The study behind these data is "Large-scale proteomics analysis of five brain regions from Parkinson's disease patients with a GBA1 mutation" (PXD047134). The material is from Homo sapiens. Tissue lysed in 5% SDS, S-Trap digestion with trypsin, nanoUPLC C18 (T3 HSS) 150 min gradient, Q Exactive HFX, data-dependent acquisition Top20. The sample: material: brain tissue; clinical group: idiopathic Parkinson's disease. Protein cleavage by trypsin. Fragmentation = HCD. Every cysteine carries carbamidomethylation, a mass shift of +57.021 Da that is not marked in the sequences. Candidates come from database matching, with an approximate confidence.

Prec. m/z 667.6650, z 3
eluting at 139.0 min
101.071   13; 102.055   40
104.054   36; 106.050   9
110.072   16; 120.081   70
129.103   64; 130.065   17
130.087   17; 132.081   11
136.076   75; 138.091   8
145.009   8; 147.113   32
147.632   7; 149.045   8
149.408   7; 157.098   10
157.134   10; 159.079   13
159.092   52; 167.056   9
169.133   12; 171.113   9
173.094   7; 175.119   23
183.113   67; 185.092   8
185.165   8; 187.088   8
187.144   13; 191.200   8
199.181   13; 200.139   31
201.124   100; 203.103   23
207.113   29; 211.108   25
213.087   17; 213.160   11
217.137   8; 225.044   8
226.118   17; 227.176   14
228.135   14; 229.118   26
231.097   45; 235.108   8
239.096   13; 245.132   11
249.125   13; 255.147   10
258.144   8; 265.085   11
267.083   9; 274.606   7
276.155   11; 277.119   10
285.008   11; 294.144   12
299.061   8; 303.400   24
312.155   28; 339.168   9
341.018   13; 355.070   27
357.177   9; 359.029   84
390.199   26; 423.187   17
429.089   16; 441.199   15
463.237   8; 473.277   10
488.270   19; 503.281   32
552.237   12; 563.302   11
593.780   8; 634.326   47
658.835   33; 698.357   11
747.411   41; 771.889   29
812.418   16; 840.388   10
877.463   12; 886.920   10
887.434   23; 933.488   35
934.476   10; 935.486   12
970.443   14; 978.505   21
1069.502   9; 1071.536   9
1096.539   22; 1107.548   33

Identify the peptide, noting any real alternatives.
EVTEFGNKYWLMLNEK (prob. 99%)

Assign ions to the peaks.
102.06: a1
104.05: Imm-M
120.08: Imm-F
129.10: y1-H2O
130.09: y1-NH3
136.08: Imm-Y
147.11: y1
159.09: Imm-W
187.09: y3-NH3++
200.14: internal LN-CO
201.12: a2
203.10: internal TE-CO
211.11: b2-H2O
213.09: internal TE-H2O
217.14: internal LM-CO
228.14: internal LN
229.12: b2
231.10: internal TE
245.13: internal LM
249.13: internal EF-CO
258.14: y2-H2O
276.16: y2
277.12: internal EF
312.16: b3-H2O
339.17: internal LNE-H2O
357.18: internal LNE
390.20: y3
441.20: b4-H2O
463.24: internal YWL
503.28: y4
634.33: y5
698.36: y11++
747.41: y6
771.89: y12++
886.92: y14++
887.43: b8-H2O
933.49: y7
1096.54: y8